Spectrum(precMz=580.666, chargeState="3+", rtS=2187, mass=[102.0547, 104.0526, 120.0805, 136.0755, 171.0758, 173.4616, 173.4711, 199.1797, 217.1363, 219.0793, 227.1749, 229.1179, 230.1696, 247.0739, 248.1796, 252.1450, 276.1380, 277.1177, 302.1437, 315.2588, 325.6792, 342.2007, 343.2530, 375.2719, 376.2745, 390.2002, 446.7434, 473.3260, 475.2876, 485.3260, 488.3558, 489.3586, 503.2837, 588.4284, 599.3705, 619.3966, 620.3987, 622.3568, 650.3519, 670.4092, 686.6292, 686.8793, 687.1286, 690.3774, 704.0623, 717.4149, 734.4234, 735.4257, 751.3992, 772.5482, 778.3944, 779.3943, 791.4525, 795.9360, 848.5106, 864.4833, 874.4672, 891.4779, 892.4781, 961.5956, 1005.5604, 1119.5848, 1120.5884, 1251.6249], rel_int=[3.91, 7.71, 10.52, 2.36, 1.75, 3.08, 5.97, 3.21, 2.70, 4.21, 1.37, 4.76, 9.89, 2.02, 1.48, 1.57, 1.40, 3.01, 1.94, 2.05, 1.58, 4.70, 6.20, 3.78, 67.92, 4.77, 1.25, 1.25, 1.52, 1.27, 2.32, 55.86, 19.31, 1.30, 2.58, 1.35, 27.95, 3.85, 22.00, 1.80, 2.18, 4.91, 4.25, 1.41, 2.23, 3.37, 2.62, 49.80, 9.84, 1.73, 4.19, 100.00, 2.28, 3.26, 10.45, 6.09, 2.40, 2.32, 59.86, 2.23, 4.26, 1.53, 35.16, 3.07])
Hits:
  (tmt)-IC(cam)FELLDMLK(tmt) (99%)
Modifications: a TMT 6/10/11-plex tag on the N-terminus, carbamidomethylation on C2 and a TMT 6/10/11-plex tag on K10
Calculated monoisotopic mass: 1738.9767 Da
From protein: TOG domain-containing protein (CTHT_0003510, G0RZM7)
Location: 961-970
Protein's organism: Chaetomium thermophilum
Residues the ladder does not order: none
Fragment matches:
immonium E	102.05
immonium M	104.05
immonium F	120.08
int LL-28	199.18
int DM-28	219.08
int LL	227.17
int LD	229.12
tag ion	230.17
int DM	247.07
int FE	277.12
a1	315.26
int LLD	342.20
b1	343.25
y1	376.27
int FEL	390.20
a2	475.29
y2	489.36
b2	503.28
y3	620.40
a3	622.36
b3	650.35
y4-18	717.41
y4	735.43
a4	751.40
b4	779.39
y5	848.51
a5	864.48
b5-18	874.47
b5	892.48
y6	961.60
b6	1005.56
b7	1120.59
b8	1251.62

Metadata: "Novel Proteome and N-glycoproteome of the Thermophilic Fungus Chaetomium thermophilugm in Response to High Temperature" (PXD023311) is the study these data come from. Organism(s): Thermochaetoides thermophila. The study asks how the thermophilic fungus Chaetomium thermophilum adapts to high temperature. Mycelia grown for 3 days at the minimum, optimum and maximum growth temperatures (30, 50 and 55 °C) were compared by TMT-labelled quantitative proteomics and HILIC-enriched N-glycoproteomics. Recorded for this sample: strain: CGMCC 3.17990; material: mycelium; medium: CCM medium; time: 3 days growth; temperature: 30, 50 and 55 °C mixed in one TMT set; fraction: 17. Proteolysis was carried out with trypsin. The mass spectrometer used was Q Exactive Plus, with HCD as the fragmentation method.